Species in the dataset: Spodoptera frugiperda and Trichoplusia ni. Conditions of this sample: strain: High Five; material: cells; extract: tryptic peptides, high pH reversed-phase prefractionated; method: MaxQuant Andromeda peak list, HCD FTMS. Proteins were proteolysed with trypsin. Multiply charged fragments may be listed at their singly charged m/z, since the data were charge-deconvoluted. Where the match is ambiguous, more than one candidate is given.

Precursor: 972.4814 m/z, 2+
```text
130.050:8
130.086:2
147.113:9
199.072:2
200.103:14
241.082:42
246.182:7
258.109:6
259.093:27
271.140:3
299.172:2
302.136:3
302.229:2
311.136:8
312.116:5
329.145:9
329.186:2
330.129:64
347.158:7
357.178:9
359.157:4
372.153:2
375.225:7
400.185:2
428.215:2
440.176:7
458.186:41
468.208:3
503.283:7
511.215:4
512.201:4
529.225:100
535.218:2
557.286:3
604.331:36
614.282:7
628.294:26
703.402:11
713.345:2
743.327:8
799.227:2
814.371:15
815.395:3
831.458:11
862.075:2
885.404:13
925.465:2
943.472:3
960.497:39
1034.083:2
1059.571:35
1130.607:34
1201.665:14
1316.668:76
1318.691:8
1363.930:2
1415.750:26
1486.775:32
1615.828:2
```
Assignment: (+42.01)-SEAQAVDAAVEQVTQEVK (almost certain, 99%)
Precursor error: -0.1 ppm
Explained intensity: 90%
Bond coverage: 17 of 17
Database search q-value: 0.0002
Protein's organism: Trichoplusia ni
Measured neutral mass: 1942.948 Da
Fragment matches:
```text
130.050:8 = b1+
130.086:2 = y1-NH3+
147.113:9 = y1+
199.072:2 = none
200.103:14 = internal AQ
241.082:42 = b2-H2O+
246.182:7 = y2+
258.109:6 = internal EQ
259.093:27 = b2+
271.140:3 = internal AQA
299.172:2 = internal QAV
302.136:3 = a3+
302.229:2 = none
311.136:8 = internal EAQ-H2O
312.116:5 = b3-H2O+
329.145:9 = internal EAQ
329.186:2 = none
330.129:64 = b3+
347.158:7 = none
357.178:9 = internal VEQ
359.157:4 = internal TQE
372.153:2 = none
375.225:7 = y3+
400.185:2 = internal EAQA
428.215:2 = internal AVEQ
440.176:7 = b4-H2O+
458.186:41 = b4+
468.208:3 = none
503.283:7 = y4+
511.215:4 = b5-H2O+
512.201:4 = b5-NH3+
529.225:100 = b5+
535.218:2 = none
557.286:3 = y10-NH3++
604.331:36 = y5+
614.282:7 = none
628.294:26 = b6+
703.402:11 = y6+
713.345:2 = none
743.327:8 = b7+
799.227:2 = none
814.371:15 = none
815.395:3 = none
831.458:11 = y7+
862.075:2 = none
885.404:13 = b9+
925.465:2 = none
943.472:3 = y8-NH3+
960.497:39 = y8+
1034.083:2 = none
1059.571:35 = y9+
1130.607:34 = y10+
1201.665:14 = none
1316.668:76 = y12+
1318.691:8 = none
1363.930:2 = none
1415.750:26 = y13+
1486.775:32 = y14+
1615.828:2 = none
```